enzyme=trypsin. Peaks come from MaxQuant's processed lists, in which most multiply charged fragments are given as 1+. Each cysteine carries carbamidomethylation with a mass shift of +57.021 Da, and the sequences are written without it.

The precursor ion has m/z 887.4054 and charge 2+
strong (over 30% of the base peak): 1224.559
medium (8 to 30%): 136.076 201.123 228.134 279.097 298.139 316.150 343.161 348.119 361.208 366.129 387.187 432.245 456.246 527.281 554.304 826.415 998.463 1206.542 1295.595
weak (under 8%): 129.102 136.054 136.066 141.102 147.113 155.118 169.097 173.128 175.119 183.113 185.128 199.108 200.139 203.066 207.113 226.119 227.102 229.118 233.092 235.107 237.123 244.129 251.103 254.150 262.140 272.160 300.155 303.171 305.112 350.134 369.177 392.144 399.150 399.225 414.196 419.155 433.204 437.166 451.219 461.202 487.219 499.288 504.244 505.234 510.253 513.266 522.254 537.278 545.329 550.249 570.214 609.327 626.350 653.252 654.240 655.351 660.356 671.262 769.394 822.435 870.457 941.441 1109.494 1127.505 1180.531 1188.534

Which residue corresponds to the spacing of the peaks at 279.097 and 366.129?
The gap equals 87.032 and corresponds to serine (S), which has a residue mass of 87.032.

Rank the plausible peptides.
YDSLAPEGDGNTPGPQR 99%

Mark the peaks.
mz,ion
175.119,y1
554.304,y5
655.351,y6
769.394,y7
826.415,y8
941.441,y9
998.463,y10
1127.505,y11
1224.559,y12
1295.595,y13
279.097,b2
366.129,b3
550.249,b5
537.278,y5-17
1109.494,y11-18
1206.542,y12-18
348.119,b3-18
461.202,b4-18
251.103,a2
522.254,a5
141.102,int AP-28
169.097,int AP
173.128,int SL-28
183.113,int SL-18
185.128,int LA
199.108,int TP
201.123,int SL
203.066,int DS
226.119,int PQ
227.102,int PE
254.150,int SLA-18
272.160,int SLA
298.139,int APE
316.150,int DSL
387.187,int DSLA
399.150,int PEGD
570.214,int PEGDGN
136.076,imm(Y)

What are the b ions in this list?
b2, b3 and b5.

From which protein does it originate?
RNA-binding protein 8A (LOC118279860, A0A2H1W6J9, Spodoptera frugiperda), residues 56 to 72; number of other genes with the same peptide: 1.

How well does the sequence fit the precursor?
Since the calculated m/z is 887.4056, the error works out to -0.2 ppm.